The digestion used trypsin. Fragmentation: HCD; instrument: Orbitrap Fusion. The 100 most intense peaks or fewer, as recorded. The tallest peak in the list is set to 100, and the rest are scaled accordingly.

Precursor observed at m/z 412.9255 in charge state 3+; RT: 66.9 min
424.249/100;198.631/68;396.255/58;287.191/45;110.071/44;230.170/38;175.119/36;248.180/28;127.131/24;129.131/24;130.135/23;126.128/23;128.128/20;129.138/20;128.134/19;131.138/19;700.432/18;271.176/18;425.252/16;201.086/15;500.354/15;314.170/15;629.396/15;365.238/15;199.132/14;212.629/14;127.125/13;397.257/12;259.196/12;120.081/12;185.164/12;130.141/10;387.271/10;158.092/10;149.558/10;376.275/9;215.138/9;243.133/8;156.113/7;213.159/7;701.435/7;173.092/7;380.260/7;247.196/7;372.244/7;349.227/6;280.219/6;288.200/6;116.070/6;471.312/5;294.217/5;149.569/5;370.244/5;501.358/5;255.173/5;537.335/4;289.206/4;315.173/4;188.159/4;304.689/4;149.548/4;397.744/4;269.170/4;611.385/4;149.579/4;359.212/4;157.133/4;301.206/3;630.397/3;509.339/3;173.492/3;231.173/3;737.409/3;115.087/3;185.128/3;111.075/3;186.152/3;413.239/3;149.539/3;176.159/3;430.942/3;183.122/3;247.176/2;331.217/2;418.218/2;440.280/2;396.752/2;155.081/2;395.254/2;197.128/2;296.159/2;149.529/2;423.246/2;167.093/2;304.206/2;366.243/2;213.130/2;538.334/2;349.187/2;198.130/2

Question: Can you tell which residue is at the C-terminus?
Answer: Arginine (R).

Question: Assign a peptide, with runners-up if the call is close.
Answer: [TMT6plex]-GHIAELVLR (confidence 99%)

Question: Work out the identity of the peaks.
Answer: y_1 175.119, y_2 288.200, y_3 387.271, y_4 500.354, y_5 629.396, y_6 700.432, b_1 287.191, b_2 424.249, b_2 2+ 212.629, b_3 537.335, b_3 2+ 269.170, b_4 2+ 304.689, b_5 737.409, y_1-NH3 158.092, y_2-NH3 271.176, y_3-NH3 370.244, y_5-H2O 611.385, a_1 259.196, a_2 396.255, a_3 509.339, internal IA-CO 157.133, internal AE-CO 173.092, internal IA 185.128, internal LV-CO 185.164, internal AE 201.086, internal LV 213.159, internal EL-CO 215.138, internal EL 243.133, internal IAE-H2O 296.159, internal IAE 314.170, internal AELV 413.239, imm H 110.071, tag ion 230.170, tag reporter 126.128, tag reporter 127.125, tag reporter 127.131, tag reporter 128.128, tag reporter 128.134, tag reporter 129.131, tag reporter 129.138, tag reporter 130.135, tag reporter 130.141, tag reporter 131.138, imm H M+1 111.075, b_2 2+ M+1 213.130, tag ion M+1 231.173, internal IAE M+1 315.173, a_2 M+1 397.257, b_2 M+1 425.252, y_4 M+1 501.358, b_3 M+1 538.334, y_5 M+1 630.397, y_6 M+1 701.435

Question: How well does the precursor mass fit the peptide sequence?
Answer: Calc. m/z 412.9257, error -0.5 ppm.

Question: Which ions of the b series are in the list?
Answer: b1, b2, b3, b4 and b5.